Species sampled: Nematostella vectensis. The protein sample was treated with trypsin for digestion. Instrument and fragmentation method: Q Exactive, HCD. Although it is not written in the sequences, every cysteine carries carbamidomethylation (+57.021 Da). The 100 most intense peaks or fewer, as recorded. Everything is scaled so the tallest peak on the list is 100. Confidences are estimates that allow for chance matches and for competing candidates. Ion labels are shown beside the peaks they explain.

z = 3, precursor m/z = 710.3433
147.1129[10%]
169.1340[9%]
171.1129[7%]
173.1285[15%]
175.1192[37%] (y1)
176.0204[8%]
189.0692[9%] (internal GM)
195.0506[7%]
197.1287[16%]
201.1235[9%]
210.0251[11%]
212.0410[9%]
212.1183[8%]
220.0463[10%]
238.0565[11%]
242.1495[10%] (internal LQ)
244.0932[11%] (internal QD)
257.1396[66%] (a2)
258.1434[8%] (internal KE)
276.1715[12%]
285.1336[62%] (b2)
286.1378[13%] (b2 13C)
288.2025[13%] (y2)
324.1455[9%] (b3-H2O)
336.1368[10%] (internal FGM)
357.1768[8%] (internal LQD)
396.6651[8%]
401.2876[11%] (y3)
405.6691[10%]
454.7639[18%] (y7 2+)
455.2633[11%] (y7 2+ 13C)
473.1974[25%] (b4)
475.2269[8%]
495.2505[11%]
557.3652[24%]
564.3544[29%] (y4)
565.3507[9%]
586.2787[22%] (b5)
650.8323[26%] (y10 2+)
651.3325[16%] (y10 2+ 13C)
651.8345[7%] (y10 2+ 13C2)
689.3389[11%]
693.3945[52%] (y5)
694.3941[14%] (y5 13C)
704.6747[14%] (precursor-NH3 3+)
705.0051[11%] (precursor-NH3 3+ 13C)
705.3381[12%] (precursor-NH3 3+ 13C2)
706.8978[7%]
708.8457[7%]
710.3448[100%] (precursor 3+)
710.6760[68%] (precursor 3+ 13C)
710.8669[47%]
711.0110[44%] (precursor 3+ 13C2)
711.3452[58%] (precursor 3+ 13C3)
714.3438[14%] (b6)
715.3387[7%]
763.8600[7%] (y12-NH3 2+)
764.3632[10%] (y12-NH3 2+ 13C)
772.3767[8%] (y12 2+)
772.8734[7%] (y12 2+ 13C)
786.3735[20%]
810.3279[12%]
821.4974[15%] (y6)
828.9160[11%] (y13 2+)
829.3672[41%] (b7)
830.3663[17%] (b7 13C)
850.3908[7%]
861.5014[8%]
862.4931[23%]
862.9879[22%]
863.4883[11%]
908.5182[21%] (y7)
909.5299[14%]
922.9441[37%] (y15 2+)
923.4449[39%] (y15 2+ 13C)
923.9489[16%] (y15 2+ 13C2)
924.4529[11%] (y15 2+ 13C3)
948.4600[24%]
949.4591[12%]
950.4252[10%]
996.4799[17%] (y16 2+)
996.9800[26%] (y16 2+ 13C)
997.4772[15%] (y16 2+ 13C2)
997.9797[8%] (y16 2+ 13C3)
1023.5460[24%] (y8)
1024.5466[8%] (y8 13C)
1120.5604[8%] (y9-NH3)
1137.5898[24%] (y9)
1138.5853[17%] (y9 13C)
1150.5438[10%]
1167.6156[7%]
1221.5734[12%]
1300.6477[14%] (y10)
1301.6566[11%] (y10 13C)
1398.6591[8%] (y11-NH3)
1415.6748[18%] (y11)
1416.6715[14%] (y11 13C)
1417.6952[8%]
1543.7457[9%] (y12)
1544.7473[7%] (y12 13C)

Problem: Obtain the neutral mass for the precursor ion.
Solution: The m/z less the proton mass (1.00728), all multiplied by 3, is 2128.008 Da.

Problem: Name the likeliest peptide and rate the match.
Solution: HFGMLQDYNDSKEYLLR
Estimated probability: 99%

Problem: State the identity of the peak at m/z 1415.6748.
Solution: m/z 1415.6748 is due to y11, that is, the last 11 residues (DYNDSKEYLLR), charge 1+.

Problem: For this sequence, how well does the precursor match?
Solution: Since the calculated m/z is 710.3422, the error works out to +1.5 ppm.

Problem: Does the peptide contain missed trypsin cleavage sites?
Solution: 1, namely after K12.